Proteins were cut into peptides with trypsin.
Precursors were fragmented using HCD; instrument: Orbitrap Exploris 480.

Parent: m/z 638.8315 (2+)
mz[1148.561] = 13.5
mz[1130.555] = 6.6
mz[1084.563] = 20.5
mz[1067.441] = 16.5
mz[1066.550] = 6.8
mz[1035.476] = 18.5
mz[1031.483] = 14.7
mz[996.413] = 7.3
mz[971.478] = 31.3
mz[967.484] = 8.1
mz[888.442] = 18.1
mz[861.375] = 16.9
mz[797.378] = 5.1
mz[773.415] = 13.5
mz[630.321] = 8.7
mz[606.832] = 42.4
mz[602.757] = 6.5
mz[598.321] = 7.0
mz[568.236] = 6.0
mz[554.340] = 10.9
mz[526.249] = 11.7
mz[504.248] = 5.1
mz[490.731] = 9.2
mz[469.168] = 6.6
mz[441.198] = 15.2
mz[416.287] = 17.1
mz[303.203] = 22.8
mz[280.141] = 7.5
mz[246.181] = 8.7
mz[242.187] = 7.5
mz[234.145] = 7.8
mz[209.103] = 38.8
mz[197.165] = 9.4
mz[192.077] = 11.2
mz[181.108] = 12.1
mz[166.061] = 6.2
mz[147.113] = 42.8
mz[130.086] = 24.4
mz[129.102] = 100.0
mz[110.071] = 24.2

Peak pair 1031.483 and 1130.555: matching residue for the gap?
Observed 99.072, residue mass 99.068, matched to valine (V).

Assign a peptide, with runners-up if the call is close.
- KLM[Oxidation]DNNELGVK [99%]

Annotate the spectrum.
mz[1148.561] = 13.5 y10
mz[1130.555] = 6.6 b10
mz[1084.563] = 20.5 y10-CH4SO
mz[1067.441] = 16.5 none
mz[1066.550] = 6.8 b10-CH4SO
mz[1035.476] = 18.5 y9
mz[1031.483] = 14.7 b9
mz[996.413] = 7.3 none
mz[971.478] = 31.3 y9-CH4SO
mz[967.484] = 8.1 b9-CH4SO
mz[888.442] = 18.1 y8
mz[861.375] = 16.9 b7
mz[797.378] = 5.1 b7-CH4SO
mz[773.415] = 13.5 y7
mz[630.321] = 8.7 p-NH3++
mz[606.832] = 42.4 p-CH4SO++
mz[602.757] = 6.5 none
mz[598.321] = 7.0 none
mz[568.236] = 6.0 none
mz[554.340] = 10.9 none
mz[526.249] = 11.7 none
mz[504.248] = 5.1 b4
mz[490.731] = 9.2 none
mz[469.168] = 6.6 none
mz[441.198] = 15.2 none
mz[416.287] = 17.1 y4
mz[303.203] = 22.8 y3
mz[280.141] = 7.5 none
mz[246.181] = 8.7 y2
mz[242.187] = 7.5 b2
mz[234.145] = 7.8 none
mz[209.103] = 38.8 none
mz[197.165] = 9.4 none
mz[192.077] = 11.2 none
mz[181.108] = 12.1 none
mz[166.061] = 6.2 none
mz[147.113] = 42.8 y1
mz[130.086] = 24.4 y1-NH3
mz[129.102] = 100.0 y1-H2O
mz[110.071] = 24.2 none

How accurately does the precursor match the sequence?
A theoretical m/z of 638.8319 puts the error at -0.7 ppm.

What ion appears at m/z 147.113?
The signal at m/z 147.113 corresponds to y1, namely the last residue (K), charge 1+.

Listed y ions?
y1, y2, y3, y4, y7, y8, y9 and y10.